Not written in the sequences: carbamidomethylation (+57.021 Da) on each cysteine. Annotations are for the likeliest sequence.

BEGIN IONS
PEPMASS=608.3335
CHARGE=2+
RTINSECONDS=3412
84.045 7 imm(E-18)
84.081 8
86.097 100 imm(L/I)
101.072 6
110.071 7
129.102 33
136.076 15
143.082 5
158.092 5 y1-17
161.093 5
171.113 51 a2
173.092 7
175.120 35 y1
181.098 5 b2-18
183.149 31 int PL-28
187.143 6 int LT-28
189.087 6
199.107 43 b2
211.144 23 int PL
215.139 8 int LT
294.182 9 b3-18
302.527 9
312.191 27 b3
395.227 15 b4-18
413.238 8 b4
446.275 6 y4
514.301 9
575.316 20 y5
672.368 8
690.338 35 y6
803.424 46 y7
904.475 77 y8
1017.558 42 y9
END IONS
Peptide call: TPLTIDELASR [fairly high, 90%]; alternatively TPLTIDDLATR [very low, 5%]
More than one sequence is compatible with the scan.
Mods: none | Chemical formula: C52H90N14O19 | Calculated monoisotopic mass: 1214.6507 Da | Mass error: +1.5 ppm | Share of listed intensity explained: 83% | Precursor neutral mass: 1214.652 Da

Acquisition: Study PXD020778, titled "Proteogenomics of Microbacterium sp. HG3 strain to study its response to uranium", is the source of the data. The material is from Microbacterium sp. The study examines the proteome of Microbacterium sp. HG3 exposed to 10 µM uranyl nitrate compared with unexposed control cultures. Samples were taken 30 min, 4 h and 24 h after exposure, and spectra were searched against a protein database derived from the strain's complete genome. Sample details: strain: HG3. Enzyme: trypsin. The peptides were measured on Q Exactive HF.